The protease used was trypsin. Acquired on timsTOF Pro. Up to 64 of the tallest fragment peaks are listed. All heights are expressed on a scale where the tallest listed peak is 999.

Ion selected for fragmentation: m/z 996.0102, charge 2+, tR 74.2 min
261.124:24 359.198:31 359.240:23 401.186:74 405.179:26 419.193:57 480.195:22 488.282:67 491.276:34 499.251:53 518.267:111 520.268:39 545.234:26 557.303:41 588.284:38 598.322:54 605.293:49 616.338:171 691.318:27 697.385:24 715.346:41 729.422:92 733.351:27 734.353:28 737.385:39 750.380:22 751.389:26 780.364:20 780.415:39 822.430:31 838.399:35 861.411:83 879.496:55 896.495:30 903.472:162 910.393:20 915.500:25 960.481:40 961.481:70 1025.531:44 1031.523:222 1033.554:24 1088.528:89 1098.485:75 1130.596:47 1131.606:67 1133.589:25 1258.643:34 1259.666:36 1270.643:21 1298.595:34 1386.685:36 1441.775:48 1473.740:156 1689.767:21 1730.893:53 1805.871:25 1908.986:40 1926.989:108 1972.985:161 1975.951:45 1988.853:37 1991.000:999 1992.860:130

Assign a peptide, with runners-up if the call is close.
M[Oxidation]LSAVSQQVQC[Propionamide]IQEALR
Assignment confidence: near certain

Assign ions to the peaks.
y3 (359.240); y4 (488.282); y5 (616.338); y6 (729.422); y7 (903.472); y8 (1031.523); y9 (1130.596); y10 (1258.643); y12 (1473.740); y12++ (737.385); y14++ (822.430); y15 (1730.893); b2 (261.124); b4 (419.193); b5 (518.267); b6 (605.293); b7 (733.351); b8 (861.411); b9 (960.481); b10 (1088.528); y5-H2O (598.322); b4-H2O (401.186); b7-H2O (715.346); precursor (1991.000); internal C[Propionamide]IQE (545.234)

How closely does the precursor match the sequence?
Computed m/z 996.0061, giving +4.1 ppm error.

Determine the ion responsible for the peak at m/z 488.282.
At m/z 488.282: y4, corresponding to the last 4 residues (EALR), charge 1+.